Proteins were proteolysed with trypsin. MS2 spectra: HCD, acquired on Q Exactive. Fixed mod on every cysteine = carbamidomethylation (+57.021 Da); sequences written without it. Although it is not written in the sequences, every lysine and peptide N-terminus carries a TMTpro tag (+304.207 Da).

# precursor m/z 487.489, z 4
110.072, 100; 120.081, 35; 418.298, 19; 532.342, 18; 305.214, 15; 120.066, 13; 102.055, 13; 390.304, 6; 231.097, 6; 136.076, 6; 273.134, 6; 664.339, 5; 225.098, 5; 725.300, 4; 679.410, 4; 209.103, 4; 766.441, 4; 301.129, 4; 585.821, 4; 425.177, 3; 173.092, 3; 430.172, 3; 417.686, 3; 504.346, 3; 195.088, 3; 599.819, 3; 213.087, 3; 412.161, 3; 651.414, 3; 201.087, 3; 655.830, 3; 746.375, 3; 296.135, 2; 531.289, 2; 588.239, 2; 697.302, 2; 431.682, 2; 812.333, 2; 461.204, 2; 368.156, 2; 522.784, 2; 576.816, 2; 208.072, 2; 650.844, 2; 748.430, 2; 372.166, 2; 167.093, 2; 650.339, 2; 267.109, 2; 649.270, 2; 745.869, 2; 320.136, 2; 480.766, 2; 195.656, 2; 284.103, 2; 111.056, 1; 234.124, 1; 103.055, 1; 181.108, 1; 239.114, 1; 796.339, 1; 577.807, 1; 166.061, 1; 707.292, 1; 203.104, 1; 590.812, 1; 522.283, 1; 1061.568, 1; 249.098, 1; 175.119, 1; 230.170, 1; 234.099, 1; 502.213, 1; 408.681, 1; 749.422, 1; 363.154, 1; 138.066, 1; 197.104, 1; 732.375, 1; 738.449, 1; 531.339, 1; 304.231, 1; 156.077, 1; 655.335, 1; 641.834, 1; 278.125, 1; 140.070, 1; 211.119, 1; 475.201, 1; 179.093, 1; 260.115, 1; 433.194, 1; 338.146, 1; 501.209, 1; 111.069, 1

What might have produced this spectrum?
1. LNFSHGTHEYHAET (high)

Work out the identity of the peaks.
y1 120.07, b1 418.30, b2 532.34, b3 679.41, b4 766.44, b6++ 480.77, b7 1061.57, b7++ 531.29, b8++ 599.82, b9++ 664.34, b10++ 745.87, y1-H2O 102.06, y2-H2O 231.10, b4-H2O 748.43, b4-NH3 749.42, b7-H2O++ 522.28, b8-H2O++ 590.81, b9-H2O++ 655.34, b9-NH3++ 655.83, a1 390.30, a2 504.35, a3 651.41, a4 738.45, internal HG-CO 167.09, internal AE-CO 173.09, internal HA-CO 181.11, internal HG 195.09, internal SH-CO 197.10, internal AE 201.09, internal HA 209.10, internal TH-CO 211.12, internal SH 225.10, internal TH 239.11, internal HE-H2O 249.10, internal HE 267.11, internal YH-CO 273.13, internal HGT-H2O 278.13, internal HGT 296.14, internal YH 301.13, internal HAE-H2O 320.14, internal HAE 338.15, internal THE 368.16, internal FSH 372.17, internal HEY-H2O 412.16, internal GTHE 425.18, internal HEY 430.17, internal HGTH 433.19, internal EYHA 501.21, imm(H) 110.07, imm(F) 120.08, imm(Y) 136.08, intact tag 305.21, b10++ 13C 746.38